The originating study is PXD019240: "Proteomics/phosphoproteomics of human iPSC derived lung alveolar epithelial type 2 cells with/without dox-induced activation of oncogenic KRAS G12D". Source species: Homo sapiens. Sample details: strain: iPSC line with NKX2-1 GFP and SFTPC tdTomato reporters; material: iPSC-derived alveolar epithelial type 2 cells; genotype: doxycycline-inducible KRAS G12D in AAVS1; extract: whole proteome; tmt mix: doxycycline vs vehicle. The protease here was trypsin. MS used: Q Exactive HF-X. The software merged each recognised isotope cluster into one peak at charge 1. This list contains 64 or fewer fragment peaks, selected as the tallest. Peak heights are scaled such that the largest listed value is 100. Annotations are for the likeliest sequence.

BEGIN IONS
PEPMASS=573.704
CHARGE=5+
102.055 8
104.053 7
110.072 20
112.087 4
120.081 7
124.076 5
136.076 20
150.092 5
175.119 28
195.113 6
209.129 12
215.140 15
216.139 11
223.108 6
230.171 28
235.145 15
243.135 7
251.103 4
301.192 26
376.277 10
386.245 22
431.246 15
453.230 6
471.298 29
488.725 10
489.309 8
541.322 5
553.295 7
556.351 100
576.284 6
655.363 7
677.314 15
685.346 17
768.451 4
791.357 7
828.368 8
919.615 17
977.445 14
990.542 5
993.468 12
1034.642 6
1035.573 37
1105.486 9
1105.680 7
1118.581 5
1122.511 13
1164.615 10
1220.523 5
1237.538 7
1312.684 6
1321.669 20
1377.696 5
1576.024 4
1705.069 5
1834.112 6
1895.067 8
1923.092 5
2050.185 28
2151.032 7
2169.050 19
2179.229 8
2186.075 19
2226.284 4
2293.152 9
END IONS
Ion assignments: y1 175.12 | y12 1923.09 | b2 576.28 | b4 828.37 | a3 685.35 | imm(E) 102.06 | imm(H) 110.07 | imm(R-NH3) 112.09 | imm(Y) 136.08 | whole tag 230.17
Top candidate: [TMT6plex]-WC[Carbamidomethyl]HDNGVNYK[TMT6plex]IGEK[TMT6plex]WDR
Reliability: 90%
Lower-ranked matches: none close
Elemental formula: C120[13C]12H197N32[15N]3O34S; Calculated mass: 2863.4797 Da; From protein: Fibronectin (FN1, P02751); Residues: 2341-2357; Taxon: Homo sapiens